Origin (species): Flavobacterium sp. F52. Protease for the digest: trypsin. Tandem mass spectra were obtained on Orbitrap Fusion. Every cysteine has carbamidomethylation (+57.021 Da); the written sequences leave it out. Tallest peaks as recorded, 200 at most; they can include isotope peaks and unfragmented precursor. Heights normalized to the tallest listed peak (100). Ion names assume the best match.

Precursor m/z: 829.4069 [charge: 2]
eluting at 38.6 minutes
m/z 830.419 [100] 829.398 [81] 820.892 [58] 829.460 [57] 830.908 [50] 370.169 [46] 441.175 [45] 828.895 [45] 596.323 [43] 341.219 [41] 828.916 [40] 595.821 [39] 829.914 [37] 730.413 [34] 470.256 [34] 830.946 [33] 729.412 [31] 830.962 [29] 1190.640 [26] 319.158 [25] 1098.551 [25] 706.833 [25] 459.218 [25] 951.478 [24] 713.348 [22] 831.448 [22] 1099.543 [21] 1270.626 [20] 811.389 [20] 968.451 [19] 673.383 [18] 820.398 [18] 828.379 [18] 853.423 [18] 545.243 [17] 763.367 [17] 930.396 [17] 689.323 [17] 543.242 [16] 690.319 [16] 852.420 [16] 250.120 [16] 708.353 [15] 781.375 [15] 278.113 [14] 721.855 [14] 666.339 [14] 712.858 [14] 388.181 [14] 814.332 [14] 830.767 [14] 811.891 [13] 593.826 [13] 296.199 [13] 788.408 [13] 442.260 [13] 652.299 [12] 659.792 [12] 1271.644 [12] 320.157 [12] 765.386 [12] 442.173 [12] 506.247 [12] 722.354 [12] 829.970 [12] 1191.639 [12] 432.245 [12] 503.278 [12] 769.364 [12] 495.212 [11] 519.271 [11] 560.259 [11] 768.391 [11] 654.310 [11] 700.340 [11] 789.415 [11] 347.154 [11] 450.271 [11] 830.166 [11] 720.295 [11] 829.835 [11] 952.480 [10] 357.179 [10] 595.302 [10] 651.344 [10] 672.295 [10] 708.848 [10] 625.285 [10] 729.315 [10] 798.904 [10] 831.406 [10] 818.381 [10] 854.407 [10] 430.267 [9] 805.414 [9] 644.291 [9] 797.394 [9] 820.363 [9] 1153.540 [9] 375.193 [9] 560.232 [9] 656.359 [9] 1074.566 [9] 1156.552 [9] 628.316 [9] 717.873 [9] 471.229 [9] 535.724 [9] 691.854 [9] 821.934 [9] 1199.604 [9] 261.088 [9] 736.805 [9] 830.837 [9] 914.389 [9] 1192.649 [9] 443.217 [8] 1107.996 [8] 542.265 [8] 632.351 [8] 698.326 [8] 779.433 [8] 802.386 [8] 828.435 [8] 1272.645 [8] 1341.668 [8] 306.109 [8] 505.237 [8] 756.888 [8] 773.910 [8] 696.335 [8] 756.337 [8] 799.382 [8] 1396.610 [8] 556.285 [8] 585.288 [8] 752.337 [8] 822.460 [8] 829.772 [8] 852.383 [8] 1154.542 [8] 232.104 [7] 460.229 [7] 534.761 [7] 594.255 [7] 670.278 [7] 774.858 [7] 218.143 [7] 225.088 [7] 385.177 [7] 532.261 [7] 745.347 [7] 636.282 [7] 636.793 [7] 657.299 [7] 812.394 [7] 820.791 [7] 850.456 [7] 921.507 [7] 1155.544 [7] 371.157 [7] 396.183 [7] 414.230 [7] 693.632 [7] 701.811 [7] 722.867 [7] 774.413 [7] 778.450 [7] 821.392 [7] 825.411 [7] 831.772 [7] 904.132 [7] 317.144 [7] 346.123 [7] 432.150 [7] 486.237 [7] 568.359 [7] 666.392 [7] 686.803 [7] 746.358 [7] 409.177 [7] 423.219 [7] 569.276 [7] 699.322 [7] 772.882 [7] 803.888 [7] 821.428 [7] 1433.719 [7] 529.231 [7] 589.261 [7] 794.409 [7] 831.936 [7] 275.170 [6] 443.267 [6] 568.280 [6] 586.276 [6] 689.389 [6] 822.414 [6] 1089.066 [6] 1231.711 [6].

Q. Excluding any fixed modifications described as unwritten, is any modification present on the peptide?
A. Modifications to report: none.

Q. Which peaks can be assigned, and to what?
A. 317.144 is b(3) | 320.157 is int ATF | 370.169 is b(4)-18 | 371.157 is b(4)-17 | 388.181 is b(4) | 459.218 is b(5) | 470.256 is int LENL | 503.278 is y(4) | 542.265 is b(6)-18 | 543.242 is b(6)-17 | 560.259 is b(6) | 656.359 is y(6)-17 | 673.383 is y(6) | 689.323 is b(7)-18 | 712.858 is y(13)-18(2+) | 713.348 is y(13)-17(2+) | 721.855 is y(13)(2+) | 722.354 is y(13)(2+) isotope | 763.367 is y(14)-18(2+) | 788.408 is y(7) | 789.415 is y(7) isotope | 820.398 is precursor-18(2+) | 820.892 is precursor-17(2+) | 821.392 is precursor-17(2+) isotope | 829.398 is precursor(2+) | 852.383 is b(8)-18 | 951.478 is y(8) | 952.480 is y(8) isotope | 1098.551 is y(9) | 1199.604 is y(10) | 1270.626 is y(11) | 1341.668 is y(12)

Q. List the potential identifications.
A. NTTAATFYDGLENLK 0.99
Looks chimeric with: MLQESVDSLFDNTR (2+, m/z 827.89): 505.237 is y(4) | 589.261 is b(5) | 652.299 is y(5) | 765.386 is y(6) | 852.420 is y(7) | 1153.540 is y(10)